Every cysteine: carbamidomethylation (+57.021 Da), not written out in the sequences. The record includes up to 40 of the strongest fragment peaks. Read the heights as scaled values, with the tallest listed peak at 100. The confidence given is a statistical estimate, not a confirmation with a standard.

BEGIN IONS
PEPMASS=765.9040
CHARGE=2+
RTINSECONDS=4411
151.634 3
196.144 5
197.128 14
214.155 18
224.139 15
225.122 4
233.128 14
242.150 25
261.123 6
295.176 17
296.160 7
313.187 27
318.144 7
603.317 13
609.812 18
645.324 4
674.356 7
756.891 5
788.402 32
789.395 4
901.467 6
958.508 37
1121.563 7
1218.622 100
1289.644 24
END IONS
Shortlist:
1. QLAPYGINAGVGTNR | firm
Modifications: none; Formula: C66H107N21O21; Explained intensity: 94%
Peak assignments: 603.317 (y6) | 674.356 (y7) | 788.402 (y8) | 901.467 (y9) | 958.508 (y10) | 1121.563 (y11) | 1218.622 (y12) | 609.812 (y12^2) | 1289.644 (y13) | 645.324 (y13^2) | 242.150 (b2) | 313.187 (b3) | 224.139 (b2-H2O) | 225.122 (b2-NH3) | 295.176 (b3-H2O) | 296.160 (b3-NH3) | 214.155 (a2) | 756.891 (precursor-H2O^2) | 233.128 (PY-CO internal) | 261.123 (PY internal) | 318.144 (PYG internal)

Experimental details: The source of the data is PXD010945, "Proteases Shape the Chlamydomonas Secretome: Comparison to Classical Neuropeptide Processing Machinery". Source organism: Chlamydomonas reinhardtii. Sample conditions: material: soluble secretome of mating gametes; extract: SDS-PAGE gel slice, tryptic digest. The protein sample was treated with trypsin for digestion. Spectrometer: Orbitrap Fusion.